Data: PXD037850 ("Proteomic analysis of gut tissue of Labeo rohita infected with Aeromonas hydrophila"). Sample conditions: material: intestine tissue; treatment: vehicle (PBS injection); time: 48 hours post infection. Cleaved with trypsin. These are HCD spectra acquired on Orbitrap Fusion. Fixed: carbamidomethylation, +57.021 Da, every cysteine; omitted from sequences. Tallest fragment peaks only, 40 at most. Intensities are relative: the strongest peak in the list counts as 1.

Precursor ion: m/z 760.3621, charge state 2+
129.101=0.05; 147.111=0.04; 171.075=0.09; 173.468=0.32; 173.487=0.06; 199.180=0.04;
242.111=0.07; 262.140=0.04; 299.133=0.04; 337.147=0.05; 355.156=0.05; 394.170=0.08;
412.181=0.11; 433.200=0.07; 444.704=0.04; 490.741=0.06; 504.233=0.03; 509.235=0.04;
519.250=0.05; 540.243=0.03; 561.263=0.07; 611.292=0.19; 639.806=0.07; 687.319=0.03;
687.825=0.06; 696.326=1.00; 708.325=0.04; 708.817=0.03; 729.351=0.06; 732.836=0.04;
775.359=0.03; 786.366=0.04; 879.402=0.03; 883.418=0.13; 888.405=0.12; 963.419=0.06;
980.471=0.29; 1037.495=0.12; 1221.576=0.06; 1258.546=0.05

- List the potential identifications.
  GAP[+15.9949]GPSGPPGPAGANGDK (90%)

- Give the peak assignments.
  129.101 y1-H2O, 147.111 y1, 171.075 internal P[+15.9949]G, 242.111 b3, 262.140 y2, 299.133 b4, 355.156 internal P[+15.9949]GPS, 412.181 internal P[+15.9949]GPSG, 433.200 y4, 490.741 y11²⁺, 504.233 y5, 509.235 internal P[+15.9949]GPSGP, 519.250 y12²⁺, 540.243 b7, 561.263 y6, 611.292 y14²⁺, 639.806 y15²⁺, 687.319 y16-H2O²⁺, 696.326 y16²⁺, 729.351 y8, 786.366 y9, 883.418 y10, 888.405 b11, 980.471 y11, 1037.495 y12, 1221.576 y14

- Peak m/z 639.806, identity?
  m/z 639.806 is labelled y15²⁺, which refers to the last 15 residues (GPSGPPGPAGANGDK), charge 2+.